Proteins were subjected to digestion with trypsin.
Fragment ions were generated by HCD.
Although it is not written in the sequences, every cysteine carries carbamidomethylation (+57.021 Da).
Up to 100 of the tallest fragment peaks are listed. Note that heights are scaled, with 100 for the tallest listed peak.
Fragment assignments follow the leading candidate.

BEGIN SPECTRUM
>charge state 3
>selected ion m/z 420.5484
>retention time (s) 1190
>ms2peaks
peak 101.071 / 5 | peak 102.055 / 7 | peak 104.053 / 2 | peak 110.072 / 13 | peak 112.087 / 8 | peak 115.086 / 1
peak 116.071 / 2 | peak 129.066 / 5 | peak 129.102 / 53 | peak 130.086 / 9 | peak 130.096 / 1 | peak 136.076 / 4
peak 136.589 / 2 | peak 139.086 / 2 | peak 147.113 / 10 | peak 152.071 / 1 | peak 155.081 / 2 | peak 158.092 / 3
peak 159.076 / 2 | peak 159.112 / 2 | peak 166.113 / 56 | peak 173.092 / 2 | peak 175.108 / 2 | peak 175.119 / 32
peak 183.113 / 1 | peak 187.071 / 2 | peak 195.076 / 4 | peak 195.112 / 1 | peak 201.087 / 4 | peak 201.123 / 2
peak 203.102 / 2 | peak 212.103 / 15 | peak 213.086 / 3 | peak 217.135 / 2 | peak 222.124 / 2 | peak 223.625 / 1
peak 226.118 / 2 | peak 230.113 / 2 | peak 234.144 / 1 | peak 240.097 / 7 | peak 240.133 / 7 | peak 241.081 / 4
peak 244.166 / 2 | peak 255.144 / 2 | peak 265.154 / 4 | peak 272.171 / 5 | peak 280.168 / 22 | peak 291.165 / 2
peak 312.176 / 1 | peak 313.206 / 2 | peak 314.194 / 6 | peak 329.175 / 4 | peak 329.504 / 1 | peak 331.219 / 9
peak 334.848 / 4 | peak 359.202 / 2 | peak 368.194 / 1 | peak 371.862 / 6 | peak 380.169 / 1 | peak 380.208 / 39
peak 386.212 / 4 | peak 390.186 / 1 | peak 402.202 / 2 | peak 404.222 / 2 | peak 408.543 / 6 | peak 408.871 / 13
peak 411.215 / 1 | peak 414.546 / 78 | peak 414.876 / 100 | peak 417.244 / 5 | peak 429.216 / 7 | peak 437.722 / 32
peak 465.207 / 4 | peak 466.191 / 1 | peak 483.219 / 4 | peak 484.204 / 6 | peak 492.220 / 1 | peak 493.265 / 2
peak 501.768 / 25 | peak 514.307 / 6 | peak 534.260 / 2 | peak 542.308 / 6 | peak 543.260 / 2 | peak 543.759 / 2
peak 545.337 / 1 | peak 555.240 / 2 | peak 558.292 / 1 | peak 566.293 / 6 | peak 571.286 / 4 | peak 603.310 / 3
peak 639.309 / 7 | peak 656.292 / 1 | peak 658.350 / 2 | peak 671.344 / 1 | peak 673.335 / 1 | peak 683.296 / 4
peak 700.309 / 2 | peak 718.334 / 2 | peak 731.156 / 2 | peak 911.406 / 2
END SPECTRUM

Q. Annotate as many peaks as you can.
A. 175.119 [y_1 +R] | 331.219 [y_2 +R] | 166.113 [y_2++] | 223.625 [y_3++ +D] | 280.168 [y_4++ +L] | 380.208 [y_6++ +AE] | 437.722 [y_7++ +D] | 501.768 [y_8++ +K] | 334.848 [y_8+++] | 566.293 [y_9++ +E] | 543.260 [b_9++] | 158.092 [y_1-NH3] | 313.206 [y_2-H2O] | 314.194 [y_2-NH3] | 429.216 [y_3-NH3] | 542.308 [y_4-NH3] | 671.344 [y_5-NH3] | 240.097 [b_2-H2O] | 241.081 [b_2-NH3] | 368.194 [b_3-H2O] | 483.219 [b_4-H2O] | 484.204 [b_4-NH3] | 555.240 [b_5-NH3] | 683.296 [b_6-H2O] | 911.406 [b_8-H2O] | 534.260 [b_9-H2O++] | 101.071 [a_1] | 230.113 [a_2] | 414.546 [precursor-H2O+++] | 414.876 [precursor-NH3+++] | 159.076 [internal-DA-CO] | 173.092 [internal-AE-CO] | 187.071 [internal-DA] | 201.087 [internal-AE] | 102.055 [imm. E] | 112.087 [imm. R-NH3] | 543.759 [b_9++ iso1]

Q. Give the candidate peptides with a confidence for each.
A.
1. QEKDAELDRR (prob. 99%)